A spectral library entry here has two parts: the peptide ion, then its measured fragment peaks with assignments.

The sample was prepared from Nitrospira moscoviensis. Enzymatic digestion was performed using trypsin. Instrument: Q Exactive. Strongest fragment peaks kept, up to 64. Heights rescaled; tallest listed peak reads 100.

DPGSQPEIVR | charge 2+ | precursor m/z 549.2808
1. 84.0446; 4% <Imm-E-H2O>
2. 84.0810; 4%
3. 86.0716; 4%
4. 86.0969; 11% <Imm-L/I>
5. 87.0793; 10%
6. 88.0395; 4% <a1>
7. 101.0710; 11% <Imm-Q>
8. 110.0707; 6%
9. 112.0867; 6% <Imm-R-NH3>
10. 125.0701; 3%
11. 129.1020; 8%
12. 145.0602; 4% <internal GS>
13. 147.1122; 7%
14. 155.0808; 10% <internal PG>
15. 166.0603; 7%
16. 167.0547; 9%
17. 167.0795; 7%
18. 175.1180; 32% <y1>
19. 185.0912; 49% <a2>
20. 195.0755; 5% <b2-H2O>
21. 210.0863; 4%
22. 213.0858; 32% <b2>
23. 221.0832; 4%
24. 225.0415; 11%
25. 227.1006; 7% <internal PE>
26. 235.0701; 4%
27. 239.0934; 27%
28. 242.1121; 5% <a3>
29. 251.1488; 5%
30. 252.0966; 16% <b3-H2O>
31. 257.1593; 4% <y2-NH3>
32. 270.1072; 19% <b3>
33. 274.1856; 8% <y2>
34. 294.1063; 4%
35. 295.1013; 4%
36. 299.0609; 9%
37. 307.1849; 7% <y5²⁺>
38. 312.1183; 8%
39. 329.1434; 3% <a4>
40. 339.1271; 13% <b4-H2O>
41. 340.1841; 8% <internal PEI>
42. 352.1589; 4%
43. 356.1541; 6%
44. 357.1376; 13% <b4>
45. 362.2091; 5% <y6-H2O²⁺>
46. 369.1190; 3%
47. 370.1694; 5% <internal PGSQ>
48. 374.1638; 4%
49. 387.2698; 12% <y3>
50. 467.1850; 8% <b5-H2O>
51. 485.1957; 5% <b5>
52. 491.7664; 8% <y9²⁺>
53. 492.2484; 4%
54. 492.7439; 3%
55. 516.3107; 5% <y4>
56. 596.3347; 5% <y5-NH3>
57. 613.3641; 100% <y5>
58. 723.4034; 4% <y6-H2O>
59. 724.3999; 8% <y6-NH3>
60. 741.4185; 19% <y6>
61. 828.4505; 20% <y7>
62. 846.4048; 5%
63. 868.4349; 4%
64. 885.4734; 31% <y8>
Confidence: high